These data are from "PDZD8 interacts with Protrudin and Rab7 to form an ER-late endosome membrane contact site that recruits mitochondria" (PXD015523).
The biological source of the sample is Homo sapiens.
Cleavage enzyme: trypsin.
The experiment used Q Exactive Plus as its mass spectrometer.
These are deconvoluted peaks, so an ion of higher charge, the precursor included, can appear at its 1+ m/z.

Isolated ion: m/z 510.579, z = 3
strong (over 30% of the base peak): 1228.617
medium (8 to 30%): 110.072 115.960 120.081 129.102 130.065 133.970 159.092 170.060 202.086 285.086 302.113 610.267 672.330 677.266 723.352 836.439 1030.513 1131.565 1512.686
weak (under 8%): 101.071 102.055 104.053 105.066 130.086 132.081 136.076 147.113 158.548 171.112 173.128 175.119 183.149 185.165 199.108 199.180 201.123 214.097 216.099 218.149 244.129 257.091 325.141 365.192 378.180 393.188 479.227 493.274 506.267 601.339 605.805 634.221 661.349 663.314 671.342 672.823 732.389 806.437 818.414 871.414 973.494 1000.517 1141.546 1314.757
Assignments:
1228.617 → y11
723.352 → y6
159.092 → immonium W
129.102 → y1-18
1131.565 → y10
836.439 → y7
302.113 → b2
610.267 → y5
672.330 → y12^2
1030.513 → y9
110.072 → immonium H
147.113 → y1
201.123 → y2-17
393.188 → int PTGH
479.227 → y4
605.805 → y11-18^2
973.494 → y8
130.086 → y1-17
378.180 → y3
218.149 → y2
171.112 → int PT-28
104.053 → immonium M
199.108 → int PT
663.314 → y12-18^2
Best hit: WDPTGHILMTC(cam)AK (confidence 99%)
Chemical formula: C67H104N18O19S2
Calculated monoisotopic mass: 1528.7167 Da
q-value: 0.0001
Protein match: Probable E3 ubiquitin-protein ligase HERC1 (HERC1, Q15751)
Neutral mass: 1528.715 Da